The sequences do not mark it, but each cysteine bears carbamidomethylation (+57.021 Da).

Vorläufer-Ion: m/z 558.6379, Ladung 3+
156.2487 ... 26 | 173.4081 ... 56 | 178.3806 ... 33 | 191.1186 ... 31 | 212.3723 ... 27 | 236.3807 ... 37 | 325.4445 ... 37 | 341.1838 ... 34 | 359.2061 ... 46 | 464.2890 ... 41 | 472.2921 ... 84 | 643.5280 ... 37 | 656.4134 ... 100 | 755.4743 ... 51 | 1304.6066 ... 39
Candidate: AFASEGGLWVALLSPR - high, 90%
Precursor error: -1.1 ppm
Share of listed intensity explained: 46%
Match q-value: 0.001
Source protein: Phosphoserine aminotransferase (serC, A0A0D8FYL1)
Precursor neutral mass: 1672.892 Da
Marked peaks:
156.2487 ... 26 [?] | 173.4081 ... 56 [?] | 178.3806 ... 33 [?] | 191.1186 ... 31 [a2+] | 212.3723 ... 27 [?] | 236.3807 ... 37 [?] | 325.4445 ... 37 [?] | 341.1838 ... 34 [?] | 359.2061 ... 46 [y3+] | 464.2890 ... 41 [?] | 472.2921 ... 84 [y4+] | 643.5280 ... 37 [?] | 656.4134 ... 100 [y6+] | 755.4743 ... 51 [y7+] | 1304.6066 ... 39 [?]

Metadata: The origin of the sample is Ferrimicrobium acidiphilum DSM 19497. Recorded for this sample: strain: DSM 19497; material: cells. Proteolysis was carried out with trypsin. The measurements used Orbitrap Fusion as the mass spectrometer and HCD for fragmentation.